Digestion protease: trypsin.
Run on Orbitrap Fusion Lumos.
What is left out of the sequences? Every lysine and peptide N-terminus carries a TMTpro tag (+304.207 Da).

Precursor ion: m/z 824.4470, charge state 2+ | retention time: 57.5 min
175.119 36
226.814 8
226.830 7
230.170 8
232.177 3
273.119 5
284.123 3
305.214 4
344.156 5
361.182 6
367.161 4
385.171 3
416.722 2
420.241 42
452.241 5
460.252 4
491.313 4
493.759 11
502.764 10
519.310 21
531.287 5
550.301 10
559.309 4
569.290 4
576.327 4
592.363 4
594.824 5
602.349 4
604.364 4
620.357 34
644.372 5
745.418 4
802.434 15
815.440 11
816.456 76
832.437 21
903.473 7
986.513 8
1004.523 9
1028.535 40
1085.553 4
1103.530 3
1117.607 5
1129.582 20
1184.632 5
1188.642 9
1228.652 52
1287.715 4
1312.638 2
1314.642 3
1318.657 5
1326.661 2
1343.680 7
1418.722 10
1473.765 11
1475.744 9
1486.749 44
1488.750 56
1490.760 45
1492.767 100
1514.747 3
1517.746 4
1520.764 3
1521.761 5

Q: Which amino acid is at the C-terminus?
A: R, arginine.

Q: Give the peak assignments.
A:
175.119	y1
273.119	y2-NH3
284.123	int PDA
305.214	intact tag
344.156	y3-NH3
361.182	y3
385.171	int TPDA
420.241	b1
460.252	y4
491.313	a2
519.310	b2
531.287	y5
569.290	int PDATLA
592.363	a3
602.349	b3-H2O
620.357	b3
644.372	y6
745.418	y7
815.440	prec-H2O^2
816.456	y8
832.437	b5
903.473	b6
986.513	b7-H2O
1004.523	b7
1028.535	y10
1117.607	b8
1129.582	y11
1188.642	b9
1228.652	y12
1287.715	b10
1473.765	b12

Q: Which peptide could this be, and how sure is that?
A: DVTPDATLAVADR
Certainty: 99%
Alternative assignments: none

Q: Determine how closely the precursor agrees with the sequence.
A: Calculation gives m/z 824.4473, hence an error of -0.3 ppm.

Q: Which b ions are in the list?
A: b1, b2, b3, b5, b6, b7, b8, b9, b10 and b12.

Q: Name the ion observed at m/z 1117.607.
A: m/z 1117.607 represents b8, namely the first 8 residues (DVTPDATL), charge 1+.